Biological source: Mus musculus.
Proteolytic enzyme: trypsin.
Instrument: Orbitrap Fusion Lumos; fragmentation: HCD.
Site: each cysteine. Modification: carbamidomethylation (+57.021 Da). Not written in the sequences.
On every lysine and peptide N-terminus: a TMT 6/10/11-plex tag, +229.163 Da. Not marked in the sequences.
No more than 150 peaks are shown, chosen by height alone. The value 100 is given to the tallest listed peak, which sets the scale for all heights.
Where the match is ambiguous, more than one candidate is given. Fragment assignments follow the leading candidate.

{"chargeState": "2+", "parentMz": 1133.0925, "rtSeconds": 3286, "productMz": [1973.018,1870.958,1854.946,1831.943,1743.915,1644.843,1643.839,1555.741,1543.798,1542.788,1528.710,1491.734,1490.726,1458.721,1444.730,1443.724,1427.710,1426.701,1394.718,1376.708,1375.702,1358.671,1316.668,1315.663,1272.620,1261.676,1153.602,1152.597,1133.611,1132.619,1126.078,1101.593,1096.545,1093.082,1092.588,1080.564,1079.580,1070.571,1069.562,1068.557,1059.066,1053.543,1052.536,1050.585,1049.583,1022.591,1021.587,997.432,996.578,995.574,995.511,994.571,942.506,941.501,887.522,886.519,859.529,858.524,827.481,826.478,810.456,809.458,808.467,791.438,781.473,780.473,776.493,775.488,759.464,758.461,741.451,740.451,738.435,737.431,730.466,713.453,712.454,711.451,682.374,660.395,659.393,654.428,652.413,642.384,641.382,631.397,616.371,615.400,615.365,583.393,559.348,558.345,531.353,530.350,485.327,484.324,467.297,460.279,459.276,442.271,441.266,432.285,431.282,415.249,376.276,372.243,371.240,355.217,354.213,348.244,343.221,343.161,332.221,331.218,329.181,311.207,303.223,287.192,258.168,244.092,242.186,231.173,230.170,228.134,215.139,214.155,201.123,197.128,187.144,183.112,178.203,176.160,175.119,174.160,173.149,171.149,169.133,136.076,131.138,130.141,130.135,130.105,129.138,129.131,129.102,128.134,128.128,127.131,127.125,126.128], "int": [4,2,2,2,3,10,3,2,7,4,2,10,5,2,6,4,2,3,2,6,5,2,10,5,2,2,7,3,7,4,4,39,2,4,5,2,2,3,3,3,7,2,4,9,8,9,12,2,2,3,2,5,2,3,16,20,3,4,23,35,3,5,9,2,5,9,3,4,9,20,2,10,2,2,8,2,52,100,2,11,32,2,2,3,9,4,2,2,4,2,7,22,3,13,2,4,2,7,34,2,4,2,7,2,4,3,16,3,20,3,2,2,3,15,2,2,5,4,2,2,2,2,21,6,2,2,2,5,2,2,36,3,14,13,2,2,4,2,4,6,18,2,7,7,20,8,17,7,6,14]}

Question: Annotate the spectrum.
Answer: {"175.12": "y1 +R", "371.24": "y3 +PV", "484.32": "y4 +I", "583.39": "y5 +V", "654.43": "y6 +A", "711.45": "y7 +G", "826.48": "y8 +N[+0.9840]", "941.50": "y9 +D", "1069.56": "y10 +Q", "331.22": "b1 +T", "459.28": "b2 +Q", "558.35": "b3 +V", "659.39": "b4 +T", "758.46": "b5 +V", "886.52": "b6 +Q", "1049.58": "b7 +Y", "354.21": "y3-NH3", "467.30": "y4-NH3", "809.46": "y8-NH3", "1052.54": "y10-NH3", "1152.60": "y11-CH4SO", "1315.66": "y12-CH4SO", "1443.72": "y13-CH4SO", "1542.79": "y14-CH4SO", "1643.84": "y15-CH4SO", "1870.96": "y17-CH4SO", "441.27": "b2-H2O", "641.38": "b4-H2O", "740.45": "b5-H2O", "1132.62": "b8-CH4SO", "1375.70": "b10-CH4SO", "1490.73": "b11-CH4SO", "303.22": "a1", "431.28": "a2", "530.35": "a3", "631.40": "a4", "730.47": "a5", "858.52": "a6", "1021.59": "a7", "169.13": "internal PV-CO", "183.11": "internal VT-H2O", "197.13": "internal PV", "201.12": "internal VT", "228.13": "internal QV", "244.09": "internal QD", "329.18": "internal QVT", "343.16": "internal N[+0.9840]GAV", "136.08": "immonium Y", "230.17": "cleaved tag", "126.13": "reporter ion", "127.13": "reporter ion", "127.13": "reporter ion", "128.13": "reporter ion", "128.13": "reporter ion", "129.13": "reporter ion", "129.14": "reporter ion", "130.14": "reporter ion", "130.14": "reporter ion", "131.14": "reporter ion", "231.17": "cleaved tag isotope", "332.22": "b1 isotope", "355.22": "y3-NH3 isotope", "372.24": "y3 isotope", "432.29": "a2 isotope", "442.27": "b2-H2O isotope", "460.28": "b2 isotope", "485.33": "y4 isotope", "531.35": "a3 isotope", "559.35": "b3 isotope", "642.38": "b4-H2O isotope", "660.40": "b4 isotope", "712.45": "y7 isotope", "713.45": "y7 2nd isotope", "741.45": "b5-H2O isotope", "759.46": "b5 isotope", "810.46": "y8-NH3 isotope", "827.48": "y8 isotope", "859.53": "a6 isotope", "887.52": "b6 isotope", "942.51": "y9 isotope", "1022.59": "a7 isotope", "1050.59": "b7 isotope", "1053.54": "y10-NH3 isotope", "1070.57": "y10 isotope", "1376.71": "b10-CH4SO isotope", "1444.73": "y13-CH4SO isotope", "1543.80": "y14-CH4SO isotope"}

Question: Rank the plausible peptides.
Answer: TQVTVQYM[+15.9949]QDN[+0.9840]GAVIPVR
Conf.: very high, 99%